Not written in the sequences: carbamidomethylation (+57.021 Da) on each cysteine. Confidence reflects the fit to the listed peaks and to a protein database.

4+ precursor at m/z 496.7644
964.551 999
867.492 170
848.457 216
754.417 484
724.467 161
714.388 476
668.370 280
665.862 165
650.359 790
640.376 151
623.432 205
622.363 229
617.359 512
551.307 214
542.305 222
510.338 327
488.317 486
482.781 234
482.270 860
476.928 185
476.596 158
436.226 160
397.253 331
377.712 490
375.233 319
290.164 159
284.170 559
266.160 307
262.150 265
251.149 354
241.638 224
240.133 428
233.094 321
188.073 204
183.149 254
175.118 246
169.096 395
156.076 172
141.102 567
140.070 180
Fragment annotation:
175.118 y1
262.150 y2
375.233 y3
488.317 y4
617.359 y5
754.417 y6
377.712 y6^2
867.492 y7
964.551 y8
482.781 y8^2
551.307 y9^2
665.862 y11^2
714.388 y12^2
476.596 y12^3
542.305 y9-H2O^2
233.094 a2
141.102 int. PA-CO
169.096 int. PA
251.149 int. IH
476.928 y12^3+i
ID: MEKPAPTQHPIHELLSR
ID confidence: 99%
Molecular formula: C87H142N26O25S
Calculated monoisotopic mass: 1983.0360 Da
Precursor mass error: -3.8 ppm
Intensity explained: 54%
Cleavages seen: 11 of 16
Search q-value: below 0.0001
Protein match: Nitroreductase (NITMOv2_0027, A0A0K2G684)
Taxon: Nitrospira moscoviensis
Measured neutral mass: 1983.028 Da
Order not shown by the fragments: M1-A5, T7-Q8

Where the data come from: The sample analysed here came from Nitrospira moscoviensis. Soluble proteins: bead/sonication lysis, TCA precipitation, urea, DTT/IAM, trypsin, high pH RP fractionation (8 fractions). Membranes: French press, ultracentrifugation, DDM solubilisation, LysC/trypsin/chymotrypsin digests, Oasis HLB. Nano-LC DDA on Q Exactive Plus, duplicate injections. Experimental condition: run type: fraction series; strain: M-1; genome: NZ_CP011801.1; material: cells; medium: NOB mineral salts medium with nitrite; setting: membrane bioreactor, steady state; extract: soluble protein fraction, high pH reversed-phase fractionated; fraction: high pH fraction 6. The digest was prepared with trypsin.